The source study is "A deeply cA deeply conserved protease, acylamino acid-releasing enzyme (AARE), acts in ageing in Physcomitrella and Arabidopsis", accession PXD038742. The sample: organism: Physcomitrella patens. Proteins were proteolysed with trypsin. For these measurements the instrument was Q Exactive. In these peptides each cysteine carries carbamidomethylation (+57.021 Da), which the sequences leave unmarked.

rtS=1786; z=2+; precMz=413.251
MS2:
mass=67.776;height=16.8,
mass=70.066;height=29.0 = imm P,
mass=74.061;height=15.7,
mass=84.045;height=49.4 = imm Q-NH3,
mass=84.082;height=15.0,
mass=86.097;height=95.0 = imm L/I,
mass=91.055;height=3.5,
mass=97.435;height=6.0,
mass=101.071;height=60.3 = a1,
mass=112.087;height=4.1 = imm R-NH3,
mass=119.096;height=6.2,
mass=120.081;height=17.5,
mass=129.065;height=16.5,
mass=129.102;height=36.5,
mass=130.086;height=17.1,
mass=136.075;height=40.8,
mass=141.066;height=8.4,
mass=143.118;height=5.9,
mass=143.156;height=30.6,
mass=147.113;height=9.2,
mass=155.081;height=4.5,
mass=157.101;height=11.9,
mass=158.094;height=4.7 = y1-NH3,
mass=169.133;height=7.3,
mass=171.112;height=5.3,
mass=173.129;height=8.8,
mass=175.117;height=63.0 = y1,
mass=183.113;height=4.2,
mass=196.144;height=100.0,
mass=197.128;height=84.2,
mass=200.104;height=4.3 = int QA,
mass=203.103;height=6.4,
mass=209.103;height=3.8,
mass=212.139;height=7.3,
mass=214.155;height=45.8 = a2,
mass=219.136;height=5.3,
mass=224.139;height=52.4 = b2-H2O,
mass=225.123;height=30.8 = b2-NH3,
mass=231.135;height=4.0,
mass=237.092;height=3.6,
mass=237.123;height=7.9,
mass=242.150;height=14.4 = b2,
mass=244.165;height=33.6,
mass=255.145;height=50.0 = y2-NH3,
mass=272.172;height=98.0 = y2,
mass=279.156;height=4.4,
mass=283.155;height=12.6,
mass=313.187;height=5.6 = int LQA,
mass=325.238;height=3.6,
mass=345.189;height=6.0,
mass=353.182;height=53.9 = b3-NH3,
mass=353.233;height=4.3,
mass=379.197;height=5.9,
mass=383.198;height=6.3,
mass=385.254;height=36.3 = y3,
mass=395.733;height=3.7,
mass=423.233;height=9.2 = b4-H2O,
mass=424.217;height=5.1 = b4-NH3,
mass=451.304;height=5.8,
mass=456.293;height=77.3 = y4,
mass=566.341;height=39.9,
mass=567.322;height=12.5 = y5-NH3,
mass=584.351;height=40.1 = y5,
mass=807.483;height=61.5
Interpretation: QLQALPR (prob. 0.99)
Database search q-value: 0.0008 | Order not fixed by the main ion series: Q1-L2